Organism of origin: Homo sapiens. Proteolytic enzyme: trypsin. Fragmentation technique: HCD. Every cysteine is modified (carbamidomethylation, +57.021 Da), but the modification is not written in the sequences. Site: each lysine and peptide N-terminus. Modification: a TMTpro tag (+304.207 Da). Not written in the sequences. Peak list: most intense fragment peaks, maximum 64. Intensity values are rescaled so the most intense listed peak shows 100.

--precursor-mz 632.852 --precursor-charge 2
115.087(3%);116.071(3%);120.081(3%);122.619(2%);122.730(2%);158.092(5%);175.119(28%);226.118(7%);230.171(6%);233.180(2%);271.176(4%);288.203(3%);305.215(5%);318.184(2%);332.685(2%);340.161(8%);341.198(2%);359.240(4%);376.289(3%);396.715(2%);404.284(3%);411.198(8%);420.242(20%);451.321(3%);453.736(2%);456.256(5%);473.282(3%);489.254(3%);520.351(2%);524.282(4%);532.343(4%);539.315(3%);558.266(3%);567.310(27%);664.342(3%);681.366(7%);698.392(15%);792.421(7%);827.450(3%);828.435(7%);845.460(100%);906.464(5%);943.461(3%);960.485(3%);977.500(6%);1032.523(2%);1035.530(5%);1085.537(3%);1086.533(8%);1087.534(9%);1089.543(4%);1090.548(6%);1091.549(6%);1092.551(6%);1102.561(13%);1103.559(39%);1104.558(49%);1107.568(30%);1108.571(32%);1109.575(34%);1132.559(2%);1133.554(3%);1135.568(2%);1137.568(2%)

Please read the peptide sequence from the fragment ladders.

The neutral mass is 1263.689 Da for the 2+ precursor at m/z 632.852.

In the y series, reading runs from the C-terminus and begins at water plus a proton (19.018):
y1 175.119: +156.101 = R
y2 288.203: +113.084 = L/I
y3 359.240: +71.037 = A
y4 473.282: +114.042 = N
y6 698.392: +225.110 = perhaps P + Q (order unknown)
y7 845.460: +147.068 = F
Delta mass, final y ion to intact peptide (MH+): 419.24 = D with the terminal +304.21

Beginning at a proton (1.007), read the b ions from the N-terminus:
b1 420.242: +419.235 = D with the terminal +304.21
b2 567.310: +147.068 = F
b4 792.421: +225.111 = perhaps P + Q (order unknown)
b5 906.464: +114.043 = N
b6 977.500: +71.036 = A
What remains between the final b ion and the whole peptide (MH+, less water)? 269.19 = perhaps L/I + R (order unknown)

Sequence with mass gaps: DF<gap 225.111>NALR. Each L may be isoleucine.

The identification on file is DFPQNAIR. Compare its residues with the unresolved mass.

225.111: PQ, 225.111 by calculation
Whole peptide: calculated 1263.690 Da, measured 1263.689.

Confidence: 0.99
Peak annotations: 175.119 y1, 288.203 y2, 359.240 y3, 473.282 y4, 698.392 y6, 845.460 y7, 420.242 b1, 567.310 b2, 792.421 b4, 906.464 b5, 977.500 b6, 158.092 y1-17, 271.176 y2-17, 456.256 y4-17, 681.366 y6-17, 828.435 y7-17, 539.315 a2, 226.118 internal PQ, 340.161 internal PQN, 411.198 internal PQNA, 524.282 internal PQNAI, 120.081 Imm-F, 305.215 cleaved tag